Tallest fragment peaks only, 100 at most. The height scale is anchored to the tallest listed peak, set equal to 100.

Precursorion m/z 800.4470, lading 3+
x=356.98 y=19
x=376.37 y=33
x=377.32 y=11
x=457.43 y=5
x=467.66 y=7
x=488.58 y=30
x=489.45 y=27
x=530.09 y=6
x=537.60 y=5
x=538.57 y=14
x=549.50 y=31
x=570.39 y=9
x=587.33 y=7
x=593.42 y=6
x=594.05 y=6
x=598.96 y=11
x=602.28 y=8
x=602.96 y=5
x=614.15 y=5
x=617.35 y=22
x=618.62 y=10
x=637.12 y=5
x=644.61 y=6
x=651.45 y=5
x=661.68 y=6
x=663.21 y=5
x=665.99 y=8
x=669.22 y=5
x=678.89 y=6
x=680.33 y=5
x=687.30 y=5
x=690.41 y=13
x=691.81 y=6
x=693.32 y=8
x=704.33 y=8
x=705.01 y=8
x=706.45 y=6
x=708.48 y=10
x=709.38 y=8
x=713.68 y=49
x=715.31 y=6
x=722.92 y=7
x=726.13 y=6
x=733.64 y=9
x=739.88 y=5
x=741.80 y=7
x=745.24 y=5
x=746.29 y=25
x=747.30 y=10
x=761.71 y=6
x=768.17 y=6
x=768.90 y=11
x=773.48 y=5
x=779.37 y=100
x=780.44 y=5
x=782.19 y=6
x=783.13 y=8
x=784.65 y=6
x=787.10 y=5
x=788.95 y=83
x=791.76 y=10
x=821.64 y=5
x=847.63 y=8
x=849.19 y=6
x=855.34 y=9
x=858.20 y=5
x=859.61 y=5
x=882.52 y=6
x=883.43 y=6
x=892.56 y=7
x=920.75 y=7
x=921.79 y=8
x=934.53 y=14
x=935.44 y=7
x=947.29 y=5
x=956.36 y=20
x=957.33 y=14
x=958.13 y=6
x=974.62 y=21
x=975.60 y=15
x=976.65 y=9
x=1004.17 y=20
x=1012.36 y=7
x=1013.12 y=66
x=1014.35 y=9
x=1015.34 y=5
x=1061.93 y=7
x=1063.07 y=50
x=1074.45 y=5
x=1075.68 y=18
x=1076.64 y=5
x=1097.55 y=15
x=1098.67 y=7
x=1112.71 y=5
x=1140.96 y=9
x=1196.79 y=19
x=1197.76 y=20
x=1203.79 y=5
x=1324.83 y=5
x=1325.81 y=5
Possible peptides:
  (tmt)-QTAYQLYVQTN(deam)LEQIK(tmt) (confidence 0.90)
Modifications: a TMT 6/10/11-plex tag on the N-terminus, deamidation on N11 and a TMT 6/10/11-plex tag on K16 | Monoisotopic mass: 2398.3150 Da | Precursor error: +1.7 ppm | Intensity explained: 32% | Bond coverage: 11 of 15 | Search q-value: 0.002 | Protein: Response regulator (PAPYR_5557, A0ABQ8UH70) | Location: 2710-2725 | Precursor neutral mass: 2398.319 Da
Identified fragments: 376.37: y1+ | 377.32: y1+ isotope | 538.57: y7++ | 549.50: b7++ | 598.96: b8++ | 602.28: y8++ | 617.35: y3+ | 693.32: b4+ | 713.68: b10++ | 733.64: y10++ | 746.29: y4+ | 747.30: y4+ isotope | 859.61: y5+ | 934.53: b6+ | 935.44: b6+ isotope | 956.36: b14++ | 974.62: y6+ | 975.60: y6+ isotope | 1075.68: y7+ | 1076.64: y7+ isotope | 1097.55: b7+ | 1098.67: b7+ isotope | 1196.79: b8+ | 1203.79: y8+ | 1324.83: b9+ | 1325.81: b9+ isotope

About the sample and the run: Organism(s): Paratrimastix pyriformis. Digestion protease: trypsin. Recorded with CID fragmentation (instrument: Orbitrap Fusion). Fragment m/z values are accurate only to about 0.5.